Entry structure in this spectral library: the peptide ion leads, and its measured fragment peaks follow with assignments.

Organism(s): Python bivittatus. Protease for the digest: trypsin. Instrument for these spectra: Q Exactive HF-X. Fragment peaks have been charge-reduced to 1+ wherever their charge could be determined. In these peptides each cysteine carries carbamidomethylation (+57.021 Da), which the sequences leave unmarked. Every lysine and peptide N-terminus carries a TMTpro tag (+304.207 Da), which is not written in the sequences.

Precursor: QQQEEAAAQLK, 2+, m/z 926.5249
[175.119, 0.031]
[179.170, 0.012]
[230.170, 0.102]
[232.177, 0.020]
[233.180, 0.034]
[300.478, 0.011]
[305.215, 0.059] <tag ion>
[323.225, 0.020]
[388.289, 0.018]
[405.278, 0.027] <a1>
[406.264, 0.014]
[423.236, 0.014]
[433.273, 0.099] <b1>
[451.320, 0.168] <y1>
[533.338, 0.012] <a2>
[548.374, 0.013]
[561.332, 0.050] <b2>
[564.404, 0.092] <y2>
[636.369, 0.014]
[661.396, 0.011] <a3>
[675.436, 0.018] <y3-NH3>
[689.389, 0.052] <b3>
[692.462, 0.070] <y3>
[735.421, 0.035]
[763.500, 0.089] <y4>
[790.439, 0.011] <a4>
[818.433, 0.067] <b4>
[834.536, 0.070] <y5>
[905.574, 0.067] <y6>
[917.520, 0.026] <precursor-H2O^2>
[919.481, 0.017] <a5>
[947.477, 0.098] <b5>
[1018.512, 0.118] <b6>
[1034.615, 0.046] <y7>
[1053.445, 0.033]
[1089.550, 0.131] <b7>
[1160.587, 0.082] <b8>
[1163.659, 0.033] <y8>
[1177.608, 0.020]
[1216.584, 0.029]
[1274.696, 0.011] <y9-NH3>
[1288.646, 0.092] <b9>
[1291.720, 0.031] <y9>
[1362.756, 0.015]
[1367.806, 0.015]
[1379.745, 0.110]
[1396.743, 0.014]
[1401.733, 0.066] <b10>
[1419.778, 0.034] <y10>
[1547.838, 0.015]
[1604.856, 0.012]
[1622.882, 0.025]
[1626.722, 0.069]
[1630.744, 0.028]
[1673.886, 0.039]
[1677.897, 0.074]
[1690.753, 0.011]
[1690.906, 0.200]
[1695.922, 0.425]
[1769.858, 0.012]
[1787.860, 0.155]
[1835.020, 0.096]
[1851.871, 0.048]
[1852.036, 1.000] <precursor>
Match confidence: 99%

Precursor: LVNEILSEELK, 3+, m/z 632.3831
[120.081, 0.016]
[136.076, 0.024]
[183.113, 0.021] <int(LS-H2O)>
[189.087, 0.044] <int(SE-CO)>
[197.128, 0.026]
[199.071, 0.022] <int(SE-H2O)>
[201.123, 0.022] <int(LS)>
[214.118, 0.011] <int(VN)>
[215.139, 0.013]
[217.082, 0.092] <int(SE)>
[226.082, 0.018] <int(NE-H2O)>
[230.170, 0.035]
[233.180, 0.015]
[241.082, 0.023] <int(EE-H2O)>
[244.093, 0.051] <int(NE)>
[259.092, 0.037] <int(EE)>
[259.180, 0.027]
[296.197, 0.014]
[305.214, 0.050] <tag ion>
[312.155, 0.023]
[316.208, 0.019]
[323.225, 0.011]
[328.114, 0.015] <int(SEE-H2O)>
[346.124, 0.059] <int(SEE)>
[388.287, 0.020]
[390.303, 0.022] <a1>
[414.268, 0.011]
[414.759, 0.014]
[418.298, 0.127] <b1>
[451.320, 0.524] <y1>
[459.208, 0.014] <int(LSEE)>
[517.367, 0.158] <b2>
[528.325, 0.011]
[564.404, 0.293] <y2>
[675.435, 0.050] <y3-H2O>
[693.446, 0.153] <y3>
[732.457, 0.050] <a4>
[743.425, 0.068] <b4-NH3>
[759.449, 0.017]
[760.452, 1.000] <b4>
[804.478, 0.017] <y4-H2O>
[810.504, 0.013]
[822.489, 0.059] <y4>
[845.541, 0.060] <a5>
[856.511, 0.015] <b5-NH3>
[873.536, 0.419] <b5>
[891.511, 0.016] <y5-H2O>
[909.520, 0.133] <y5>
[986.620, 0.121] <b6>
[1022.605, 0.051] <y6>
[1055.641, 0.029] <b7-H2O>
[1073.651, 0.016] <b7>
Match confidence: 99%

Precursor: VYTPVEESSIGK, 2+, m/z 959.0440
[110.072, 0.021]
[138.055, 0.051]
[174.160, 0.020]
[175.119, 0.054]
[209.287, 0.056]
[230.170, 0.141]
[232.177, 0.038]
[233.180, 0.084]
[305.214, 0.152] <tag ion>
[323.225, 0.054]
[376.288, 0.151] <a1>
[388.288, 0.041]
[404.283, 0.363] <b1>
[418.298, 0.029]
[419.257, 0.032]
[434.257, 0.028]
[451.320, 0.181] <y1>
[455.215, 0.019] <int(PVEE)>
[508.342, 0.285] <y2>
[533.326, 0.034]
[567.346, 0.187] <b2>
[621.426, 0.066] <y3>
[624.371, 0.035]
[640.401, 0.042] <a3>
[650.381, 0.033] <b3-H2O>
[666.413, 0.026]
[668.394, 0.276] <b3>
[677.416, 0.089]
[708.458, 0.058] <y4>
[795.490, 0.107] <y5>
[860.468, 0.025]
[864.516, 0.071] <b5>
[924.534, 0.030] <y6>
[925.536, 0.033] <y6+i>
[993.560, 0.058] <b6>
[1053.575, 0.083] <y7>
[1089.564, 0.019]
[1122.605, 0.054] <b7>
[1175.628, 0.033]
[1180.638, 0.020]
[1209.632, 0.037] <b8>
[1231.687, 0.023] <y9-H2O>
[1249.698, 0.296] <y9>
[1278.653, 0.047] <b9-H2O>
[1296.664, 0.040] <b9>
[1350.749, 0.065] <y10>
[1391.740, 0.051] <b10-H2O>
[1410.754, 0.032]
[1459.864, 0.109]
[1466.778, 0.032] <b11>
[1514.813, 0.095]
[1595.873, 0.063]
[1613.884, 0.032]
[1685.922, 0.026]
[1688.938, 0.024]
[1692.908, 0.041]
[1738.938, 0.089]
[1742.953, 0.141]
[1756.958, 0.354]
[1760.975, 0.509]
[1853.030, 0.067]
[1882.052, 0.040]
[1900.075, 0.242]
[1918.094, 1.000]
Match confidence: 99%

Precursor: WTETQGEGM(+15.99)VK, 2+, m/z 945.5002
[112.087, 0.031]
[179.170, 0.019]
[230.170, 0.122]
[232.177, 0.041]
[233.180, 0.086]
[276.216, 0.021]
[277.219, 0.021]
[305.214, 0.130] <tag ion>
[348.257, 0.024]
[388.288, 0.022]
[451.320, 0.250] <y1>
[452.283, 0.037]
[463.299, 0.109] <a1>
[491.294, 0.202] <b1>
[532.320, 0.022]
[550.389, 0.077] <y2>
[592.342, 0.076] <b2>
[633.425, 0.033] <y3-CH4SO>
[690.447, 0.113] <y4-CH4SO>
[693.389, 0.030] <a3>
[709.385, 0.021]
[721.385, 0.136] <b3>
[754.445, 0.061] <y4>
[819.491, 0.026] <y5-CH4SO>
[822.432, 0.081] <b4>
[876.512, 0.125] <y6-CH4SO>
[922.494, 0.033] <y6-H2O>
[932.480, 0.027] <b5-H2O>
[940.510, 0.068] <y6>
[950.490, 0.116] <b5>
[987.544, 0.022]
[1004.569, 0.040] <y7-CH4SO>
[1007.512, 0.046] <b6>
[1105.618, 0.073] <y8-CH4SO>
[1108.560, 0.026] <a7>
[1136.555, 0.115] <b7>
[1169.617, 0.032] <y8>
[1193.576, 0.054] <b8>
[1234.660, 0.033] <y9-CH4SO>
[1276.614, 0.055] <b9-CH4SO>
[1298.660, 0.019] <y9>
[1321.674, 0.046]
[1335.708, 0.076] <y10-CH4SO>
[1340.609, 0.032] <b9>
[1375.683, 0.057] <b10-CH4SO>
[1399.707, 0.038] <y10>
[1439.680, 0.038] <b10>
[1521.787, 0.035]
[1593.821, 0.023]
[1596.835, 0.026]
[1647.846, 0.072]
[1652.863, 0.023]
[1664.858, 0.336]
[1668.872, 0.300]
[1711.840, 0.027]
[1716.855, 0.024]
[1728.853, 0.135]
[1732.865, 0.166]
[1807.980, 0.106]
[1825.994, 1.000]
[1828.935, 0.028]
[1871.984, 0.040]
[1873.965, 0.028]
[1889.992, 0.432] <precursor>
Match confidence: 99%